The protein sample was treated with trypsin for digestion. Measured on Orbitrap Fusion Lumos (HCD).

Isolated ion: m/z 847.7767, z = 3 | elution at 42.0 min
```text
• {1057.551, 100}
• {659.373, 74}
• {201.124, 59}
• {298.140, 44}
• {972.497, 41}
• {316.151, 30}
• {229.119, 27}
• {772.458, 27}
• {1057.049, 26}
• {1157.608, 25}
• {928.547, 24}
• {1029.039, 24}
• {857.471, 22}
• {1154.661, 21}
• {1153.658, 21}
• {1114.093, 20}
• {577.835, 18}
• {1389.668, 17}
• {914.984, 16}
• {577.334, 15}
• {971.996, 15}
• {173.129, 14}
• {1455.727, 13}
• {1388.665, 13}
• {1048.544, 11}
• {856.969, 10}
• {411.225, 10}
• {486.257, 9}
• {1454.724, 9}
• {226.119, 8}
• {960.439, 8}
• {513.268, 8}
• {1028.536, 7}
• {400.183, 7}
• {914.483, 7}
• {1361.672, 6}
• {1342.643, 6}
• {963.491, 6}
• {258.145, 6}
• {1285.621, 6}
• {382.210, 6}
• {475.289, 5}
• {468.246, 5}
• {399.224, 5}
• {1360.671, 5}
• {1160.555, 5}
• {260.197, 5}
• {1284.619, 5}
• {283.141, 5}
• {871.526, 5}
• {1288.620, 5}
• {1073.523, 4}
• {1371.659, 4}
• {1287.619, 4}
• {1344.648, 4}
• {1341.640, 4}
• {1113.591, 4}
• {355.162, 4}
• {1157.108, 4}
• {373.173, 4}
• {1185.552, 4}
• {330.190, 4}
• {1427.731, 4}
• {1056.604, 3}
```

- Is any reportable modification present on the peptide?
  No modifications to list.

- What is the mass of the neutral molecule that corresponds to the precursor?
  Neutral mass = 3 × (m/z − 1.00728) = 2540.308 Da.

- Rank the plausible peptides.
  DLSLGLDDSRTNTPQGVLPSSQLK (firm, 99%)

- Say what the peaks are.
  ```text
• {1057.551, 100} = ?
• {659.373, 74} = y6
• {201.124, 59} = a2
• {298.140, 44} = b3-18
• {972.497, 41} = ?
• {316.151, 30} = b3
• {229.119, 27} = b2
• {772.458, 27} = y7
• {1057.049, 26} = y20^2+
• {1157.608, 25} = ?
• {928.547, 24} = y9
• {1029.039, 24} = ?
• {857.471, 22} = ?
• {1154.661, 21} = y11 13C
• {1153.658, 21} = y11
• {1114.093, 20} = ?
• {577.835, 18} = y11^2+ 13C
• {1389.668, 17} = b13 13C
• {914.984, 16} = ?
• {577.334, 15} = y11^2+
• {971.996, 15} = y18^2+
• {173.129, 14} = ?
• {1455.727, 13} = ?
• {1388.665, 13} = b13
• {1048.544, 11} = y20-17^2+
• {856.969, 10} = y16^2+
• {411.225, 10} = b4-18
• {486.257, 9} = b5
• {1454.724, 9} = ?
• {226.119, 8} = internal PQ
• {960.439, 8} = ?
• {513.268, 8} = internal PSSQL
• {1028.536, 7} = y19^2+
• {400.183, 7} = internal PSSQ
• {914.483, 7} = y17^2+
• {1361.672, 6} = a13 13C
• {1342.643, 6} = ?
• {963.491, 6} = y18-17^2+
• {258.145, 6} = internal SLG
• {1285.621, 6} = ?
• {382.210, 6} = internal PQGV
• {475.289, 5} = y4
• {468.246, 5} = b5-18
• {399.224, 5} = internal LGLD
• {1360.671, 5} = a13
• {1160.555, 5} = ?
• {260.197, 5} = y2
• {1284.619, 5} = ?
• {283.141, 5} = internal PQG
• {871.526, 5} = y8
• {1288.620, 5} = b12 13C
• {1073.523, 4} = ?
• {1371.659, 4} = ?
• {1287.619, 4} = b12
• {1344.648, 4} = ?
• {1341.640, 4} = ?
• {1113.591, 4} = y21^2+
• {355.162, 4} = ?
• {1157.108, 4} = y22^2+
• {373.173, 4} = ?
• {1185.552, 4} = ?
• {330.190, 4} = y6^2+
• {1427.731, 4} = ?
• {1056.604, 3} = y10
```

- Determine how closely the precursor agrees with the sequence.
  The deviation from the calculated m/z of 847.7767 is 0.0 ppm.